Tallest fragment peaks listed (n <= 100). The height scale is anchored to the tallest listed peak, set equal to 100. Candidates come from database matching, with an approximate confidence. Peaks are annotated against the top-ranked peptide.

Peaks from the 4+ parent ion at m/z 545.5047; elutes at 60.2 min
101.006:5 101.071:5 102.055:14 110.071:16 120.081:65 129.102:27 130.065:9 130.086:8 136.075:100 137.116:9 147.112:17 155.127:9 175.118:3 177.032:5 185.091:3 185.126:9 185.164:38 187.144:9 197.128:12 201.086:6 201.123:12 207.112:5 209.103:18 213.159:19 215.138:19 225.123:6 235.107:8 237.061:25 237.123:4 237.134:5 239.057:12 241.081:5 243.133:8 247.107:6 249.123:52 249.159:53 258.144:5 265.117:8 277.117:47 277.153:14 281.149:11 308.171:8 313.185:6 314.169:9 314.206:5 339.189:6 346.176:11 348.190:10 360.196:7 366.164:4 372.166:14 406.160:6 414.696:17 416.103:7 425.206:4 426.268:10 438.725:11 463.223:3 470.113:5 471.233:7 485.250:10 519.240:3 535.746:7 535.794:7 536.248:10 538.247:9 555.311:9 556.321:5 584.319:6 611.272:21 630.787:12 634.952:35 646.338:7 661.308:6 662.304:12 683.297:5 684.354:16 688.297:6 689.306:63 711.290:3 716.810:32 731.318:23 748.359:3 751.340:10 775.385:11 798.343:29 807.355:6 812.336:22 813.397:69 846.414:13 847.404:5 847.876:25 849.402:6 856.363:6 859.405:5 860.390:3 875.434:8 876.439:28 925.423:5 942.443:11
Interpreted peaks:
- y_1, 147.11
- y_4, 519.24
- y_6, 731.32
- y_6(2+), 366.16
- y_7, 859.41
- y_9(2+), 538.25
- y_11(2+), 630.79
- y_12(2+), 688.30
- y_13(2+), 716.81
- y_14(2+), 798.34
- y_15(2+), 847.88
- y_16(3+), 611.27
- y_17(3+), 634.95
- y_18(3+), 689.31
- b_2, 277.15
- b_3, 348.19
- b_4, 485.25
- b_5, 584.32
- y_1-18, 129.10
- y_1-17, 130.09
- y_2-18, 258.14
- a_2, 249.16
- a_5, 556.32
- int(AHV), 308.17
- int(YAH), 372.17
- int(YAHV), 471.23
- immonium Q, 101.07
- immonium E, 102.06
- immonium H, 110.07
- immonium Y, 136.08
ID: LYAHVYGN[Deamidated]GQSEKPDENEK [0.99]
Modified residues: deamidation on N8
Chemical formula: C94H139N25O35
Calculated monoisotopic mass: 2177.9865 Da
Precursor mass error: +1.4 ppm
Matched intensity: 41%
Source protein: Tetratricopeptide repeat protein 27 (TTC27, Q6P3X3)
Species: Homo sapiens
Measured neutral mass: 2177.990 Da

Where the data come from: The sample analysed here came from Homo sapiens. Recorded for this sample: material: cells; strain: 143B.TK- and its rho0 derivative (mixed); method: SILAC labelling, Q Exactive; silac mix: rho0 cells versus parental 143B.TK- cells; fraction: pH 6. Digest: trypsin. Precursor fragmentation: HCD.